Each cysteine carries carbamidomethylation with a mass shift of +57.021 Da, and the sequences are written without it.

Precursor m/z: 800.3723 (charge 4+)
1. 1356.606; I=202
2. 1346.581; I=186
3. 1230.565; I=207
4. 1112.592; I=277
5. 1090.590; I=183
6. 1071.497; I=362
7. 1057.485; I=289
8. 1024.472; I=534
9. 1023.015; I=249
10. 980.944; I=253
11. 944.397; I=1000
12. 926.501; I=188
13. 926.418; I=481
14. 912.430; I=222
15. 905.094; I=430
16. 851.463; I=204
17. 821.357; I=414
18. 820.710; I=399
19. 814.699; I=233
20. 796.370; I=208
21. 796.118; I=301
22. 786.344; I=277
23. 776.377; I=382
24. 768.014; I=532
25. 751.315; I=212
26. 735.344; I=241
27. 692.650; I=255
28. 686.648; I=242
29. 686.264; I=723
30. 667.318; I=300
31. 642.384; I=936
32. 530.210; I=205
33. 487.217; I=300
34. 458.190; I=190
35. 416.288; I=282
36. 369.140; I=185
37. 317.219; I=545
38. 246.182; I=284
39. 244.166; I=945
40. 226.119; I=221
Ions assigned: none
Peptide call: unknown

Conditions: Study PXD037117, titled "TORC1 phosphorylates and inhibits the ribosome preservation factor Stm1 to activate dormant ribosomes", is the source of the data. Species listed for the study: Saccharomyces cerevisiae and Homo sapiens. Conditions of this sample: extract: phosphopeptides (Fe(III)-IMAC enrichment). Spectrometer: Orbitrap Fusion Lumos.